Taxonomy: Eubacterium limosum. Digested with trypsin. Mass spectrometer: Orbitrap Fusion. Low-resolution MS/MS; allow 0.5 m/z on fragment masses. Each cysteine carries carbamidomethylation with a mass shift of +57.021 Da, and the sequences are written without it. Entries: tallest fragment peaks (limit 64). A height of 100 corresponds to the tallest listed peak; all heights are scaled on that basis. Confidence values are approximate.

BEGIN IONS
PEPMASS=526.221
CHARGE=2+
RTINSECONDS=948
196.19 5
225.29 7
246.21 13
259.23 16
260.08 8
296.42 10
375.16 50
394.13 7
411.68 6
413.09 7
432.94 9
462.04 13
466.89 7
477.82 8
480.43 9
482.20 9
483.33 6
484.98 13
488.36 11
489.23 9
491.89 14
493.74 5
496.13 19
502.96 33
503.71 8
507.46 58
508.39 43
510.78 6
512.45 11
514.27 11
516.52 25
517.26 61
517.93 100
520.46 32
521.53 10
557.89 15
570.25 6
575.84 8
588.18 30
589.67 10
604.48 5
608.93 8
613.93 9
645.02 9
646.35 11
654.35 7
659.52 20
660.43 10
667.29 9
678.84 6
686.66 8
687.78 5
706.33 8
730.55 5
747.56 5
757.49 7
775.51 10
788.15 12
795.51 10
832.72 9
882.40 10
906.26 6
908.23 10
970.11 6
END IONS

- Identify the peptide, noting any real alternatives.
  EM(ox)EEAAEAR
Certainty: 0.99

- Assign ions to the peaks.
  375.16 [y3], 588.18 [b5-H2O], 259.23 [b2-H2O or y5++], 462.04 [y8++], 246.21 [y2], 788.15 [b7-H2O], 646.35 [y6], 775.51 [y7], 757.49 [y7-H2O]

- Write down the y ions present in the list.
  y2, y3, y6, y7 and y8.

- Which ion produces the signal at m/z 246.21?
  m/z: 246.21 | Ion: y2 | Description: the last 2 residues (AR), charge 1+

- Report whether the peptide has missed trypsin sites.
  No site was missed.